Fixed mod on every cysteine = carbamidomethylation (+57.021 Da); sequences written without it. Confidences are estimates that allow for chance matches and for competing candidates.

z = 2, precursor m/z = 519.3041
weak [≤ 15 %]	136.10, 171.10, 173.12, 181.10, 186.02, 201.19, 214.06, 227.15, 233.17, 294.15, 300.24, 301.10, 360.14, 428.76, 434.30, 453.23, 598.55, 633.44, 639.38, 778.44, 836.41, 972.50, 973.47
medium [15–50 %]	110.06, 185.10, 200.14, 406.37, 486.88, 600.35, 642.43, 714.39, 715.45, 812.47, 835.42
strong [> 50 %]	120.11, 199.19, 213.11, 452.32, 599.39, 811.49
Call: LIPDFPVAR[Label:13C(6)15N(4)]
Confidence in the match: 99%
Not ruled out: none found
Mods: a heavy SILAC label on R9 | Formula: C43[13C]6H78N8[15N]4O12 | Theoretical neutral mass: 1036.5945 Da | Share of listed intensity explained: 66% | Protein: ATPase WRNIP1 (WRNIP1, Q96S55) | Taxon: Homo sapiens | Neutral mass: 1036.594 Da | Stretches of unproven order: P6-A8
Fragment assignments: y5 at 599.39 | y4 at 452.32 | imm F at 120.11 | a2 at 199.19 | y7 at 811.49 | y1 at 185.10 | y6 at 714.39 | y7(2+) at 406.37 | y7 iso1 at 812.47 | y5 iso1 at 600.35 | y6 iso1 at 715.45 | b8-18 at 835.42 | y4 iso1 at 453.23 | b8-18 iso1 at 836.41 | y4-18 at 434.30 | b2 at 227.15 | y5(2+) at 300.24

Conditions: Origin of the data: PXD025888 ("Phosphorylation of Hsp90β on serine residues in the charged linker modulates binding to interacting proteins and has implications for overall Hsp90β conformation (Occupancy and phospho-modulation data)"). The sample comes from Homo sapiens. Measured on Orbitrap Fusion. Fragment m/z values are accurate only to about 0.5.